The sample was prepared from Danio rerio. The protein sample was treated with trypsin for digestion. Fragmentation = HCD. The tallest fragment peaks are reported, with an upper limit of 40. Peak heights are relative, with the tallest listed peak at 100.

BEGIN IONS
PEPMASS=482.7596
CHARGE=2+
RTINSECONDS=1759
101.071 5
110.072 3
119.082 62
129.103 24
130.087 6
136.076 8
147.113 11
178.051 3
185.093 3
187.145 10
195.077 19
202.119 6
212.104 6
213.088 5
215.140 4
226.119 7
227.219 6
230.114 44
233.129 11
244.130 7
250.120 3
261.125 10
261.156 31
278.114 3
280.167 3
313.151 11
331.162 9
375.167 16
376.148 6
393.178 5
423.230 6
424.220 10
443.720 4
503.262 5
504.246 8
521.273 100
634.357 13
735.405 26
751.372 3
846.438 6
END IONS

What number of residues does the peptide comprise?
8 residues long.

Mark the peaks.
- 101.071: immonium Q
- 129.103: y1-H2O
- 130.087: y1-NH3
- 136.076: immonium Y
- 147.113: y1
- 187.145: TL-CO internal
- 202.119: a2
- 212.104: b2-H2O
- 213.088: b2-NH3
- 215.140: TL internal
- 230.114: b2
- 233.129: PY-CO internal
- 244.130: y2-NH3
- 250.120: YN-CO internal
- 261.125: PY internal
- 261.156: y2
- 278.114: YN internal
- 313.151: b3-H2O
- 331.162: b3
- 375.167: PYN internal
- 423.230: y7-H2O++
- 424.220: y3
- 503.262: y4-H2O
- 504.246: y4-NH3
- 521.273: y4
- 634.357: y5
- 735.405: y6
- 846.438: y7-NH3

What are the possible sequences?
1. TQTLPYNK - 99%